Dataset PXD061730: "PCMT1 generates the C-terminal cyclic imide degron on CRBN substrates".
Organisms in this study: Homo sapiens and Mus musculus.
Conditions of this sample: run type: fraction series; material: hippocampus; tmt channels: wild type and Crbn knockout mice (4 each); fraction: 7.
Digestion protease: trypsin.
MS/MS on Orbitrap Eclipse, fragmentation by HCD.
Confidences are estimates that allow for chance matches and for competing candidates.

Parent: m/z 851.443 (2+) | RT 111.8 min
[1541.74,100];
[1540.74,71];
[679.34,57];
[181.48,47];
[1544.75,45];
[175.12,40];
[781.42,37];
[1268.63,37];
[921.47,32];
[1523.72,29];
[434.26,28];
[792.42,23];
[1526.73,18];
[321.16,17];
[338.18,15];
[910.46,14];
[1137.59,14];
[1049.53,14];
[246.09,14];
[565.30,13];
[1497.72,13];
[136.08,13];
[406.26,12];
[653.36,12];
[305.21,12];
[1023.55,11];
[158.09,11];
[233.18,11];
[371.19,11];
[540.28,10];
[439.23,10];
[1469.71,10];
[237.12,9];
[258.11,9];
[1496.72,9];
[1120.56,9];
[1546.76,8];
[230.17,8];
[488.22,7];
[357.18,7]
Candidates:
1) [+304.2071]-EMNIQ[+0.9840]QLTTYR, very strong
Molecular formula: C67[13C]7H121N17[15N]2O24S
Monoisotopic mass: 1700.8728 Da
Intensity explained: 56%
Protein: Calretinin (Calb2, Q08331)
Position in protein: 234-244
Precursor neutral mass: 1700.871 Da
Marked peaks: 136.08 = immonium Y | 158.09 = y(1)-NH3 | 175.12 = y(1) | 246.09 = internal MN | 258.11 = internal Q[+0.9840]Q | 305.21 = whole tag | 321.16 = y(2)-NH3 | 338.18 = y(2) | 357.18 = internal NIQ[+0.9840] | 371.19 = internal IQ[+0.9840]Q | 406.26 = a(1) | 434.26 = b(1) | 439.23 = y(3) | 488.22 = internal MNIQ[+0.9840] | 540.28 = y(4) | 565.30 = b(2) | 653.36 = y(5) | 679.34 = b(3) | 781.42 = y(6) | 792.42 = b(4) | 910.46 = y(7) | 921.47 = b(5) | 1023.55 = y(8) | 1049.53 = b(6) | 1120.56 = y(9)-NH3 | 1137.59 = y(9) | 1268.63 = y(10)